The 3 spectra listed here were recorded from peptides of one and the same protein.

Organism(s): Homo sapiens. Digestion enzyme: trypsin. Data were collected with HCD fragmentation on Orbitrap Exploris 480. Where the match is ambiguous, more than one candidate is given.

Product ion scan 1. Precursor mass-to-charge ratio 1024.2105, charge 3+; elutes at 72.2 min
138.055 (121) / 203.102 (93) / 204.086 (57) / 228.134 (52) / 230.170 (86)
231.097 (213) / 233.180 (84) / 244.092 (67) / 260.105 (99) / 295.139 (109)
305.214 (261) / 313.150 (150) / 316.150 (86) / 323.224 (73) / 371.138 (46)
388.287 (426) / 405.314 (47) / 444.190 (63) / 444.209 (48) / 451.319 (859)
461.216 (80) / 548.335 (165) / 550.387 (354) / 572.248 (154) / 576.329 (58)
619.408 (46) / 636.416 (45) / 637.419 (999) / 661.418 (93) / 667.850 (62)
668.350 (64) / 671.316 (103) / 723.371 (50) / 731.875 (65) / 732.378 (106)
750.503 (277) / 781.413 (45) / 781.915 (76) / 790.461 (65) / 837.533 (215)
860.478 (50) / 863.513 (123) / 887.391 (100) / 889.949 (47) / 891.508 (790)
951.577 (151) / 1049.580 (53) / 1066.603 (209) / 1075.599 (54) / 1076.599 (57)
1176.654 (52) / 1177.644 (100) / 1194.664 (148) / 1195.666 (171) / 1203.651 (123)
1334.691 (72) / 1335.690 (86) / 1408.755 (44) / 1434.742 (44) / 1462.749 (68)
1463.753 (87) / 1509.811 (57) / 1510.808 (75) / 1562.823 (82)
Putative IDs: {"TEIDK(+304.21)PSQMQVTDVQDNSISVK(+304.21)": "99%"}
Identified fragments: y1 (451.32), y2 (550.39), y3 (637.42), y4 (750.50), y5 (837.53), y6 (951.58), y7 (1066.60), y8 (1194.66), y10 (1408.76), y11 (1509.81), b2 (231.10), b5 (891.51), b7 (1075.60), b8 (1203.65), b9 (1334.69), b9++ (667.85), b10 (1462.75), b10++ (731.88), b11++ (781.41), y3-H2O (619.41), y7-NH3 (1049.58), y8-H2O (1176.65), y8-NH3 (1177.64), b10-NH3++ (723.37), a2 (203.10), a5 (863.51), internal QV (228.13), internal QD (244.09), internal QM (260.11), internal PSQ-H2O (295.14), internal PSQ (313.15), internal VTD (316.15), internal PSQM (444.19), internal QVTD (444.21), internal DK(+304.21) (548.34), internal PSQMQ (572.25), internal IDK(+304.21) (661.42), internal PSQMQV (671.32), internal EIDK(+304.21) (790.46), intact tag (305.21), b9++ 13C (668.35), b10++ 13C (732.38), b11++ 13C (781.92), b7 13C (1076.60), y8 13C (1195.67), b9 13C (1335.69), b10 13C (1463.75), y11 13C (1510.81)

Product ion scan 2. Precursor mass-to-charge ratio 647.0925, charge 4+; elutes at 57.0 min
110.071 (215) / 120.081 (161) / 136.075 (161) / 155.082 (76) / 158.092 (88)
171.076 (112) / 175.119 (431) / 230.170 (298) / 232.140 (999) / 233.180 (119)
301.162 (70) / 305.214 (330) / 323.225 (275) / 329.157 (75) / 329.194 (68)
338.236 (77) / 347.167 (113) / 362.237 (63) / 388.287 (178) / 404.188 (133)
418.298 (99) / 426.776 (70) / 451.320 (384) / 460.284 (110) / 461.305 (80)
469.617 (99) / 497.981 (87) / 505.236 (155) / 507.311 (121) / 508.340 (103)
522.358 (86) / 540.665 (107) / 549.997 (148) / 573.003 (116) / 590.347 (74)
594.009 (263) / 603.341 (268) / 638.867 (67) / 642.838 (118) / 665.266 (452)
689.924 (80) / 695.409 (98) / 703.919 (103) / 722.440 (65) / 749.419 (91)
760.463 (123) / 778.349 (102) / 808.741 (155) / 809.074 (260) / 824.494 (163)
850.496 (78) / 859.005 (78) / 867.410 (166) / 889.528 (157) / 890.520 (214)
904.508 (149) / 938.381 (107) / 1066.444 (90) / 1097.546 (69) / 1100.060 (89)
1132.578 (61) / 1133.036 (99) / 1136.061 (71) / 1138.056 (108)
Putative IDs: {"(+304.21)-K(+304.21)DNRGNLLQC(+57.02)IC(+57.02)TGN(+0.98)GR": "99%"}
Identified fragments: y1 (175.12), y2 (232.14), y3 (347.17), y4 (404.19), y5 (505.24), y6 (665.27), y7 (778.35), y8 (938.38), y9 (1066.44), y15++ (867.41), b2++ (426.78), b7++ (703.92), b7+++ (469.62), b8++ (760.46), b8+++ (507.31), b9++ (824.49), b9+++ (550.00), b10++ (904.51), b10+++ (603.34), y1-NH3 (158.09), y3-H2O (329.16), b6-NH3++ (638.87), b7-NH3++ (695.41), p-NH3++++ (642.84), intact tag (305.21)

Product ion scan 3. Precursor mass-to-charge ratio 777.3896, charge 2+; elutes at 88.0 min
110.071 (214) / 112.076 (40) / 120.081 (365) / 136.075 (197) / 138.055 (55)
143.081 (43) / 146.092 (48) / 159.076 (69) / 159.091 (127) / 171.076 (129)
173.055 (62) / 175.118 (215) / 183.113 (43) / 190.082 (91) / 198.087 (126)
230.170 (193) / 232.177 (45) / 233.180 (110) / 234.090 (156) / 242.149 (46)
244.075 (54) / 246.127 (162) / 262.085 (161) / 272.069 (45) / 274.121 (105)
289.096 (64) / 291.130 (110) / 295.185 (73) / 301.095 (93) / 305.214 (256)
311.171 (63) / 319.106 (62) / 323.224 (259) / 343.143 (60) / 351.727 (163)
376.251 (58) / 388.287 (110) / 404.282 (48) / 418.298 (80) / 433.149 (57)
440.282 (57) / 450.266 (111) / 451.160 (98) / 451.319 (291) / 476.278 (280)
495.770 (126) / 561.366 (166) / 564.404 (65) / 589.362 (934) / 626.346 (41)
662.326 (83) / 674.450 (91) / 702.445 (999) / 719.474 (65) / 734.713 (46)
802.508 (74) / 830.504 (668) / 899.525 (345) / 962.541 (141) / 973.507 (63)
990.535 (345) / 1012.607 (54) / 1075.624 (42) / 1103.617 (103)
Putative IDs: {"(+304.21)-GNLLQC(+57.02)IC(+57.02)TGN": "99%"}
Identified fragments: y2 (190.08), y3 (291.13), y4 (451.16), b2 (476.28), b3 (589.36), b4 (702.45), b5 (830.50), b6 (990.54), b7 (1103.62), y2-NH3 (173.06), y4-H2O (433.15), b6-NH3 (973.51), a3 (561.37), a4 (674.45), a5 (802.51), a6 (962.54), a7 (1075.62), internal TG (159.08), internal C(+57.02)T-CO (234.09), internal LQ (242.15), internal C(+57.02)T-H2O (244.08), internal C(+57.02)I-CO (246.13), internal C(+57.02)T (262.09), internal C(+57.02)I (274.12), internal QC(+57.02) (289.10), internal C(+57.02)TG-H2O (301.10), internal C(+57.02)TG (319.11), intact tag (305.21)

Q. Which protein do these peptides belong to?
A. Fibronectin (FN1, P02751).